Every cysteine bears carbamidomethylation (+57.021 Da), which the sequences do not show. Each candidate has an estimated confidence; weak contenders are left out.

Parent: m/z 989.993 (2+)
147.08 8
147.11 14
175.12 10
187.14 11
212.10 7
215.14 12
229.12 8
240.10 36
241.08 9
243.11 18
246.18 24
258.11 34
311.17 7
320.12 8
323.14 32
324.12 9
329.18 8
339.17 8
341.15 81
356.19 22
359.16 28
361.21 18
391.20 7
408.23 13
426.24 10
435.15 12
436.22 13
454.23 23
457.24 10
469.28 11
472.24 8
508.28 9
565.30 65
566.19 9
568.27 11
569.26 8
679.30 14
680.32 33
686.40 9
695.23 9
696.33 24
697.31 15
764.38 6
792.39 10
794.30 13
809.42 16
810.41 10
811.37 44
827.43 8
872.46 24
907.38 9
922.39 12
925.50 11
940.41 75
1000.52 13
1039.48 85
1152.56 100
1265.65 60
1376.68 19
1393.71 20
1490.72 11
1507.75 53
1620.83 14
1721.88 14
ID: EQTLNQLLVEMDGFDVK
How sure: 99%
Lower-ranked matches: none found
Modifications: none; Elemental formula: C86H139N21O30S; Explained intensity: 81%; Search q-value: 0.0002; From protein: ATP-dependent zinc metalloprotease FtsH (ftsH1, A0ABY3Z1S7); Protein's organism: Streptomyces rimosus; Order not shown by the fragments: E1-Q2
Labelled peaks:
m/z 147.11: y1
m/z 187.14: int(TL-28)
m/z 215.14: int(TL)
m/z 229.12: int(VE)
m/z 240.10: b2-18
m/z 241.08: b2-17
m/z 243.11: int(NQ)
m/z 246.18: y2
m/z 258.11: b2
m/z 311.17: int(TLN-18)
m/z 320.12: int(DGF)
m/z 329.18: int(TLN)
m/z 341.15: b3-18
m/z 356.19: int(LNQ)
m/z 359.16: b3
m/z 361.21: y3
m/z 435.15: int(DGFD)
m/z 454.23: b4-18
m/z 457.24: int(QTLN)
m/z 469.28: int(LNQL)
m/z 472.24: b4
m/z 508.28: y4
m/z 565.30: y5
m/z 568.27: b5-18
m/z 569.26: b5-17
m/z 680.32: y6
m/z 696.33: b6-18
m/z 697.31: b6-17
m/z 809.42: b7-18
m/z 810.41: b7-17
m/z 811.37: y7
m/z 827.43: b7
m/z 940.41: y8
m/z 1039.48: y9
m/z 1152.56: y10
m/z 1265.65: y11
m/z 1376.68: y12-17
m/z 1393.71: y12
m/z 1490.72: y13-17
m/z 1507.75: y13
m/z 1620.83: y14
m/z 1721.88: y15

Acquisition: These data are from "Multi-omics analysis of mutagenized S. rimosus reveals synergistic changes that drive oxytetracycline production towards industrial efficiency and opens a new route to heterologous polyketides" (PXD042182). Sample from Streptomyces rimosus subsp. rimosus. Sample details: material: cells. For digestion, trypsin was used. The instrument in this experiment was Q Exactive HF. Fragment m/z values are singly charged equivalents where a charge could be assigned, and as recorded otherwise.